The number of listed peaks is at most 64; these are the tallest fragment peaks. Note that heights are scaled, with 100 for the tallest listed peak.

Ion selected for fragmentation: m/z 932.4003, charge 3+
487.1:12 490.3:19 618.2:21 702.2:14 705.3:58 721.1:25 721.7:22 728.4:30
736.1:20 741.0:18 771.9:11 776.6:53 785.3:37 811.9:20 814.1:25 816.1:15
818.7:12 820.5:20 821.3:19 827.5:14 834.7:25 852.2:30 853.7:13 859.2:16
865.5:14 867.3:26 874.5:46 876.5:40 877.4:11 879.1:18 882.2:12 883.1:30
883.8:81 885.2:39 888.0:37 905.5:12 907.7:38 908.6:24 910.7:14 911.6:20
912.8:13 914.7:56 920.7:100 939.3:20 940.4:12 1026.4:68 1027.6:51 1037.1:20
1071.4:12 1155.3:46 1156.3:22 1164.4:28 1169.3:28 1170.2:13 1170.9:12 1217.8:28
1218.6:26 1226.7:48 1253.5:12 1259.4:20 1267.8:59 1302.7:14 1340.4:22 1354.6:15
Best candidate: (tmt)-AADSQNS(ph)GEGNTGAAESSFSQEVSR
Conf.: moderate, 75%
Next best: (tmt)-AADSQNSGEGNT(ph)GAAESSFSQEVSR (very low, 15%); (tmt)-AADS(ph)QNSGEGNTGAAESSFSQEVSR (very low, 10%)
The fragments leave the site open.
From protein: Nucleoprotein TPR (TPR, P12270); Position in protein: 2031-2055; Organism: Homo sapiens
Fragment matches for the first candidate:
- 487.1: b3
- 490.3: y4
- 618.2: y5
- 702.2: b5
- 705.3: y6
- 721.1: b12++
- 728.4: y14++
- 771.9: b15-H3PO4++
- 785.3: y15++ or b14++
- 811.9: b15-H2O++
- 814.1: y16++
- 816.1: b6
- 852.2: y7
- 876.5: b16-H2O++
- 885.2: b16++ or b7-H3PO4
- 939.3: y8
- 940.4: y8 iso1
- 1026.4: y9
- 1071.4: b9-H3PO4
- 1155.3: y10 or y22++
- 1169.3: b9
- 1170.2: b9 iso1
- 1217.8: b22++
- 1267.8: b23++
- 1340.4: b11
- 1354.6: y13

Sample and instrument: The analysed material came from Homo sapiens. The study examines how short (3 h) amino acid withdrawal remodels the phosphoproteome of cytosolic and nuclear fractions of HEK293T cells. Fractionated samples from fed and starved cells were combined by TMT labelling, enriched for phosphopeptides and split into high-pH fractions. Experimental condition: strain: HEK293T; material: cells; extract: phosphopeptide enrichment (Fe-NTA); fraction: 2. Proteolytic enzyme: trypsin. Fragmentation: CID; instrument: Orbitrap Fusion Lumos. Fragment masses are of low resolution, good to about 0.5 m/z.